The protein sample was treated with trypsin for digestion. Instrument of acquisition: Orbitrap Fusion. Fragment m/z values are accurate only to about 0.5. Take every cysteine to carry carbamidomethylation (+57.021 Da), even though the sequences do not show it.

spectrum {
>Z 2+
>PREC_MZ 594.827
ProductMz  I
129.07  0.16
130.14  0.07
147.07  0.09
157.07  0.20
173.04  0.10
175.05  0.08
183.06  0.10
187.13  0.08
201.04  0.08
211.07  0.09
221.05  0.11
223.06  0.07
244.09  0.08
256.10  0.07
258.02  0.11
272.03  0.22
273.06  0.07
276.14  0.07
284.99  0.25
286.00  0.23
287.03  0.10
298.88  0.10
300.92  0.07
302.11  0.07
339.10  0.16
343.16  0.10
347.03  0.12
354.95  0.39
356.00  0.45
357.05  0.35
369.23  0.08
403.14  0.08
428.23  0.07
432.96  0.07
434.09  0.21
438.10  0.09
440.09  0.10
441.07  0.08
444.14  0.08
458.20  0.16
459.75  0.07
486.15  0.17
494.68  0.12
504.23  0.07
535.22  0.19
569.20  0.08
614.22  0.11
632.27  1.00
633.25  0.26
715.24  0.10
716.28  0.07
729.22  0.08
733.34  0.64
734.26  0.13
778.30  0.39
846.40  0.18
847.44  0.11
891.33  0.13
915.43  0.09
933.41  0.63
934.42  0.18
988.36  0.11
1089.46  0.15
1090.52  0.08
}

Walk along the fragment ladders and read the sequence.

For the precursor at m/z 594.827 in charge state 2+, the neutral mass is 1187.639 Da.

y ladder, starting at 19.018 for water plus a proton, read from the C-terminus:
y1 147.07: +128.05 = K/Q
y2 276.14: +129.07 = E
y3 347.03: +70.89 = A
y4 434.09: +87.06 = S
y5 535.22: +101.13 = T
y6 632.27: +97.05 = P
y7 733.34: +101.07 = T
y8 846.40: +113.06 = L/I
y9 933.41: +87.01 = S
y? 1089.46: +156.05 = perhaps R, or G + V (order unknown)
Delta (MH+ - last y): 99.19 = V

Here is the b series, read from the N-terminus and starting from a proton (1.007):
b? 157.07: +156.06 = perhaps R, or G + V (order unknown)
b? 256.10: +99.03 = V
b? 343.16: +87.06 = S

Given the precursor mass, the b ion at 157.07 and the y ion at 1089.46 break bonds that are 56.88 apart: G

Peptide match VGVSLTPTSAEK; calc. mass 1187.640 Da. These steps cannot tell L from I or K from Q.

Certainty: 99%
Peak identities: a2 or y1-H2O 129.07, y1 147.07, b2 157.07, b3 256.10, y2-H2O 258.02, y2 276.14, b4 343.16, y3 347.03, a5 428.23, y4 434.09, y5 535.22, y6-H2O 614.22, y6 632.27, y6 isotope 633.25, y7 733.34, y7 isotope 734.26, y8 846.40, y8 isotope 847.44, y9-H2O 915.43, y9 933.41, y9 isotope 934.42, y11 1089.46, y11 isotope 1090.52